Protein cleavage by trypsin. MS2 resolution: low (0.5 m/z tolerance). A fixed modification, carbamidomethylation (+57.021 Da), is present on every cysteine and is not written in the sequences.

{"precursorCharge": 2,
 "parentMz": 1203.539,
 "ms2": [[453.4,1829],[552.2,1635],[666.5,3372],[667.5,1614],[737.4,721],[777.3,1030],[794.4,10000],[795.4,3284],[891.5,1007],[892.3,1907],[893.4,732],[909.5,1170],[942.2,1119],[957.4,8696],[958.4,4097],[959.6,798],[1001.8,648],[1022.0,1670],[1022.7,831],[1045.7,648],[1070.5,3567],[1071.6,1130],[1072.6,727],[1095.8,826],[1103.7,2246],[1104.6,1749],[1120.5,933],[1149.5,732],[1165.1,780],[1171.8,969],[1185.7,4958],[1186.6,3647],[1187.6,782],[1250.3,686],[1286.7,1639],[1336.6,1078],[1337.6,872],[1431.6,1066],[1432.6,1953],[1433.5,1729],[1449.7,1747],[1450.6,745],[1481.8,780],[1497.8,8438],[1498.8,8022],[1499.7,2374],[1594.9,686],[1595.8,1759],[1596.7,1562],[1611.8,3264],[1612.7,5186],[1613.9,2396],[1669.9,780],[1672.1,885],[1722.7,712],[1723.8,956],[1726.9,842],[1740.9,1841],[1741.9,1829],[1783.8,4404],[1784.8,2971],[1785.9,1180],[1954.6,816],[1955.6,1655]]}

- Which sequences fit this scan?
  SLYCVGDNPNTDIYGANVYDR (99%)

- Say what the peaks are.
  - 453.4: y(3)
- 552.2: y(4)
- 666.5: y(5)
- 667.5: y(5)+i
- 737.4: y(6)
- 777.3: b(7)-H2O
- 794.4: y(7)
- 891.5: b(8)-H2O
- 892.3: b(8)-NH3
- 893.4: b(8)-NH3+i
- 909.5: b(8)
- 942.2: y(17)^2
- 957.4: y(8)
- 958.4: y(8)+i
- 1022.0: y(18)^2
- 1070.5: y(9)
- 1071.6: y(9)+i
- 1103.7: y(19)^2
- 1120.5: b(10)
- 1185.7: y(10)
- 1186.6: y(10)+i
- 1286.7: y(11)
- 1336.6: b(12)
- 1337.6: b(12)+i
- 1432.6: b(13)-NH3
- 1433.5: b(13)-NH3+i
- 1449.7: b(13)
- 1450.6: b(13)+i
- 1497.8: y(13)
- 1498.8: y(13)+i
- 1595.8: b(14)-NH3
- 1596.7: b(14)-NH3+i
- 1611.8: y(14)
- 1612.7: b(14)
- 1613.9: b(14)+i
- 1669.9: b(15)
- 1722.7: b(16)-H2O
- 1723.8: b(16)-NH3
- 1726.9: y(15)
- 1740.9: b(16)
- 1741.9: b(16)+i
- 1783.8: y(16)
- 1784.8: y(16)+i

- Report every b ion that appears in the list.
  b8, b10, b12, b13, b14, b15 and b16.

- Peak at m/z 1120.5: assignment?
  What appears at m/z 1120.5 is b(10), namely the first 10 residues (SLYCVGDNPN), charge 1+.

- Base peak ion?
  What appears at m/z 794.4 is y(7), namely the last 7 residues (GANVYDR), charge 1+.

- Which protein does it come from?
  Cat eye syndrome critical region protein 5 (A0A8W8LS62), residues 305 to 325 (shared; other genes: 1).